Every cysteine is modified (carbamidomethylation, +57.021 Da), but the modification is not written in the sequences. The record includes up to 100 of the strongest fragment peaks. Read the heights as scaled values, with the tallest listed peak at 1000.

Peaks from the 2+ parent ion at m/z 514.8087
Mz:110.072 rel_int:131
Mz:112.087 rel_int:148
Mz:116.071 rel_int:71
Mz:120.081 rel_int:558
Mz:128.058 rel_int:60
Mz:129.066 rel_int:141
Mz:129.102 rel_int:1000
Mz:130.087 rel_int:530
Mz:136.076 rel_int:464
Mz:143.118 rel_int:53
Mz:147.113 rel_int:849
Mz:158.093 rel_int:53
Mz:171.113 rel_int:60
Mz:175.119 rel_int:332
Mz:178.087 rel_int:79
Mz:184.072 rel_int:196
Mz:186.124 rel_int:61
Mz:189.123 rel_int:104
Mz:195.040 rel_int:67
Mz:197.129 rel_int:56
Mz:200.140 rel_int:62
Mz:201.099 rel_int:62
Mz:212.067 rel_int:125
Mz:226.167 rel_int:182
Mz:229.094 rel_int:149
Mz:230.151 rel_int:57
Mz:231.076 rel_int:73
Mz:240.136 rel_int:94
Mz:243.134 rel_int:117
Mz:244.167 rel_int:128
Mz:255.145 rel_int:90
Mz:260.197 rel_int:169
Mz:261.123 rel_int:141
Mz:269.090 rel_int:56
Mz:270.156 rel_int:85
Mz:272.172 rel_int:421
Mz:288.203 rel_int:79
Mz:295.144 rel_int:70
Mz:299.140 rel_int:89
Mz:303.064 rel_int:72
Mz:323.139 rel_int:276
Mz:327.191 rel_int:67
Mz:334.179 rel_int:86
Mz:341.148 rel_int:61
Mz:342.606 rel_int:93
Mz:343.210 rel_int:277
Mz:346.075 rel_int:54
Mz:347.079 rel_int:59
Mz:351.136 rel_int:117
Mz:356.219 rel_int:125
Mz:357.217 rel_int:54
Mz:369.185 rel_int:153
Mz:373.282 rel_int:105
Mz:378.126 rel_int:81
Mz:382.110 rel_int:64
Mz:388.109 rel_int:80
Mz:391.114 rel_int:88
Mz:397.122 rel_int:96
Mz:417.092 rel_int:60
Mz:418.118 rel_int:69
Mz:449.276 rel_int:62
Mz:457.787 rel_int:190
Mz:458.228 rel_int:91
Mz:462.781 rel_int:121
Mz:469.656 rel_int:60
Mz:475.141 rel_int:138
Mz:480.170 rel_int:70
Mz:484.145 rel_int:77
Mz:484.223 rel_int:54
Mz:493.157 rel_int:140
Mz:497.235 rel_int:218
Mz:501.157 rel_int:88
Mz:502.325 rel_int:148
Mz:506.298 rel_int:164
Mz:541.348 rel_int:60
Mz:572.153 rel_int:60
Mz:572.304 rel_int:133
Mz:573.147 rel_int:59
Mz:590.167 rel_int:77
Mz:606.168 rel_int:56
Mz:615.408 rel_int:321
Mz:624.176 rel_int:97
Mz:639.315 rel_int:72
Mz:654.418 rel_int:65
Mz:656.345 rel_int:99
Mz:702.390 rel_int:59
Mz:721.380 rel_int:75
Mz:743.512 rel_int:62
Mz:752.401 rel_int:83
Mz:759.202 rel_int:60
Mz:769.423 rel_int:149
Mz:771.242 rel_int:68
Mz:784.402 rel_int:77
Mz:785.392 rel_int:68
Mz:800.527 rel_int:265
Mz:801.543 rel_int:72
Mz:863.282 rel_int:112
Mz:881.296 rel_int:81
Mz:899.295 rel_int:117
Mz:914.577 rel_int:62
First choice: NNGKIELIK - firm, 99%
Formula: C45H81N13O14
Precursor error: +0.2 ppm
Bond coverage: 8 of 8
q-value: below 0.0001
Organism: Homo sapiens
Residues whose order the peaks leave open: none
Fragment annotation: 129.102 y1-H2O; 130.087 y1-NH3; 147.113 y1; 201.099 a2; 212.067 b2-NH3; 229.094 b2; 255.145 b5-H2O++; 260.197 y2; 269.090 b3-NH3; 356.219 int IEL; 373.282 y3; 449.276 y8-NH3++; 457.787 y8++; 502.325 y4; 506.298 precursor-NH3++; 615.408 y5; 639.315 b6-NH3; 656.345 b6; 743.512 y6; 752.401 b7-NH3; 769.423 b7; 800.527 y7; 914.577 y8

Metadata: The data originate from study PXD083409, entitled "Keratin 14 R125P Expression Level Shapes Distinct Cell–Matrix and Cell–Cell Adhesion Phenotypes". Organism of origin: Homo sapiens. Recorded for this sample: material: integrin adhesion complexes from keratinocytes; time: 72 h culture; extract: DTBP-crosslinked integrin adhesion complex isolation, in-gel trypsin digestion. Protease for the digest: trypsin. MS used: Q Exactive HF.